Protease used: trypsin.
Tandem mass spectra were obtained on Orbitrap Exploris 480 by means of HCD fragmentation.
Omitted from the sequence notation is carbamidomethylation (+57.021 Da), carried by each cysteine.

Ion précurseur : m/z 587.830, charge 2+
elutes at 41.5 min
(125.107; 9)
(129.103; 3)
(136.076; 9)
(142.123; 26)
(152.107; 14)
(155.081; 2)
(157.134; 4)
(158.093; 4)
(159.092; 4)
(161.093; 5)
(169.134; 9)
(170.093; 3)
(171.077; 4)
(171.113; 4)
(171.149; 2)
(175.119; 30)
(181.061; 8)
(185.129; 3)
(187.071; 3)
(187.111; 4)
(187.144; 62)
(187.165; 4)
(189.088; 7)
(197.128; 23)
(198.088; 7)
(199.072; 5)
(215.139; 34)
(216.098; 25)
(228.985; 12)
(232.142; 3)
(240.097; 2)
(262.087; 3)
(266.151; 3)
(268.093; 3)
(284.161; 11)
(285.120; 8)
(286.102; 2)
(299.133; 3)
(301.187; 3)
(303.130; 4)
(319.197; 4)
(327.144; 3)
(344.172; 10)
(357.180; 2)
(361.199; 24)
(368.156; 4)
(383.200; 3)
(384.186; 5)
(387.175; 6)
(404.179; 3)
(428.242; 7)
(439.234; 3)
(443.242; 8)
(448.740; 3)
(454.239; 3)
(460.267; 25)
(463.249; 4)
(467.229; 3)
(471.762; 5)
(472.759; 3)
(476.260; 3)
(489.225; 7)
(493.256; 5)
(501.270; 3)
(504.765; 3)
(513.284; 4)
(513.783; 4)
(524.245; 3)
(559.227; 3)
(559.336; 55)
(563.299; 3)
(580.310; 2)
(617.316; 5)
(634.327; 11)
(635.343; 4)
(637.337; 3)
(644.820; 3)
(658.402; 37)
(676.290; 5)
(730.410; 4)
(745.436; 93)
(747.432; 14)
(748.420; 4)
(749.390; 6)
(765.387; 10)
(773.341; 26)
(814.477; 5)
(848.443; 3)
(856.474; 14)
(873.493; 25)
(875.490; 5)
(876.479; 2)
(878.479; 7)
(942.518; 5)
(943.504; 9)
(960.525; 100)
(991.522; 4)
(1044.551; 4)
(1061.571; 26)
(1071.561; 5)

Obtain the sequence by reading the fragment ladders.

The precursor ion (m/z 587.830, charge 2+) has a neutral mass of 1173.645 Da.

y ladder, read from the C-terminal end, beginning with water plus a proton (19.018):
y1 175.119: +156.101 = R
y2 361.199: +186.080 = W
y3 460.267: +99.068 = V
y4 559.336: +99.069 = V
y5 658.402: +99.066 = V
y6 745.436: +87.034 = S
y7 873.493: +128.057 = Q
y8 960.525: +87.032 = S
y9 1061.571: +101.046 = T
From the last y ion to the whole peptide (MH+): 113.08 = L/I

Peptide match LTSQSVVVWR; calc. mass 1173.651 Da. These steps cannot tell L from I.

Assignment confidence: high, 99%
Assignments:
y1 175.119
y2 361.199
y3 460.267
y4 559.336
y5 658.402
y6 745.436
y7 873.493
y8 960.525
y9 1061.571
b2 215.139
y1-NH3 158.093
y2-NH3 344.172
y3-NH3 443.242
y7-NH3 856.474
y7-H2O(2+) 428.242
y8-H2O 942.518
y8-NH3 943.504
y8-H2O(2+) 471.762
y9-NH3 1044.551
b2-H2O 197.128
b3-H2O 284.161
a2 187.144
internal-TS-CO 161.093
internal-TS-H2O 171.077
internal-TS 189.088
internal-SQ-H2O 198.088
internal-SQ 216.098
internal-SQS-H2O 285.120
internal-SQS 303.130
internal-TSQS 404.179
imm(W) 159.092